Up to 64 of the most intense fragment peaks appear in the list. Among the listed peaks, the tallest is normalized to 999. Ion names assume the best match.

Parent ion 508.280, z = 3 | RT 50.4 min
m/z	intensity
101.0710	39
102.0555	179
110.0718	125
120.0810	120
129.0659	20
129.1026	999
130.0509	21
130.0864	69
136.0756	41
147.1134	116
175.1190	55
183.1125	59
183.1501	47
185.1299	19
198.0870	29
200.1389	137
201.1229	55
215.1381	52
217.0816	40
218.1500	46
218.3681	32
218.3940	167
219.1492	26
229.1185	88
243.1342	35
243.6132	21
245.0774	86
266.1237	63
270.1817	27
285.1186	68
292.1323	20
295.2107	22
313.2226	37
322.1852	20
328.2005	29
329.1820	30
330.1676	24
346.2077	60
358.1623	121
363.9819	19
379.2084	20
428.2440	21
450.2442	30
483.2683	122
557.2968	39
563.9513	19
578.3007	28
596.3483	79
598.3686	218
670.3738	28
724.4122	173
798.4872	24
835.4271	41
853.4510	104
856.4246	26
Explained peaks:
- 147.1134: y1+
- 218.1500: y2+
- 346.2077: y3+
- 483.2683: y4+
- 596.3483: y5+
- 724.4122: y7+
- 853.4510: y8+
- 200.1389: b2+
- 313.2226: b3+
- 428.2440: b4+
- 557.2968: b5+
- 670.3738: b6+
- 856.4246: b8+
- 129.1026: y1-H2O+
- 130.0864: y1-NH3+
- 201.1229: y2-NH3+
- 329.1820: y3-NH3+
- 835.4271: y8-H2O+
- 183.1125: b2-NH3+
- 295.2107: b3-H2O+
- 322.1852: internal ALH
- 358.1623: internal LDE
- 379.2084: internal LHQ
- 450.2442: internal ALHQ
- 101.0710: immonium Q
- 102.0555: immonium E
- 110.0718: immonium H
Likeliest peptide: AKLDELEGALHQAK
Assignment confidence: firm
Modified residues: none
Formula: C66H111N19O22
Intensity explained: 66%
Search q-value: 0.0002
Protein's organism: Mus musculus
Residues the ladder does not order: A1-K2

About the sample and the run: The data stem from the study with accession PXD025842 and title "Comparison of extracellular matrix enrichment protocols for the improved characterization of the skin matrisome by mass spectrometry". Organism: Mus musculus. Sample conditions: material: back skin; extract: enzymatic decellularization (phospholipase A2). Proteins were digested with trypsin. Spectrometer: Q Exactive HF.